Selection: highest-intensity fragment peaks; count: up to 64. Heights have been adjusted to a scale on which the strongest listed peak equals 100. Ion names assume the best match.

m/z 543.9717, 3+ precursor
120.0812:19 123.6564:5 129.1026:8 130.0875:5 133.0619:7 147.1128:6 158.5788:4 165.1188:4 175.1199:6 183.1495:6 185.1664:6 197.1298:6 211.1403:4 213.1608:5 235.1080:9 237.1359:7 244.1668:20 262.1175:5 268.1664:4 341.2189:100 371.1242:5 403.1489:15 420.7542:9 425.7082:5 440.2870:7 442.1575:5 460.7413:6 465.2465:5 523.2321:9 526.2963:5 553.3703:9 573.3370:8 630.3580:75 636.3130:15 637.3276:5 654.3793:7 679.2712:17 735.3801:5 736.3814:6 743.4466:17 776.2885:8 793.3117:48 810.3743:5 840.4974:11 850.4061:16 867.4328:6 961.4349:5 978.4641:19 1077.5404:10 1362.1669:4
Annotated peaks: y1-H2O at 129.1026 | y1-NH3 at 130.0875 | y1 at 147.1128 | y2 at 244.1668 | b5^2+ at 262.1175 | y3 at 341.2189 | b8^2+ at 425.7082 | y4 at 440.2870 | HIVD internal at 465.2465 | b5 at 523.2321 | y5 at 553.3703 | b6 at 636.3130 | b7 at 735.3801 | b8 at 850.4061 | b9-NH3 at 961.4349 | b9 at 978.4641 | b10 at 1077.5404
Top hit: DGNVHIVDQVLVPPK
Confidence in the match: high, 99%
Runners-up: none
Monoisotopic mass: 1628.8886 Da
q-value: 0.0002
Organism: Aspergillus oryzae
Probably mixed in: HVDPDDNPLGGLVER [z=3] - y1 at 175.1199 | b2 at 237.1359 | y5 at 573.3370 | y6 at 630.3580 | b6 at 679.2712 | y7 at 743.4466 | b7 at 793.3117 | y8 at 840.4974

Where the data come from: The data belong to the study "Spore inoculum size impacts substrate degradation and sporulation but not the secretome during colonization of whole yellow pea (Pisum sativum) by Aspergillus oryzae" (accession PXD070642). Species in the dataset: Lathyrus oleraceus and Aspergillus oryzae RIB40. Recorded for this sample: material: aqueous extract of colonized pea; time: 7 days; medium: whole yellow pea (solid-state fermentation). Digestion enzyme: trypsin. Spectra were acquired on Orbitrap Exploris 480.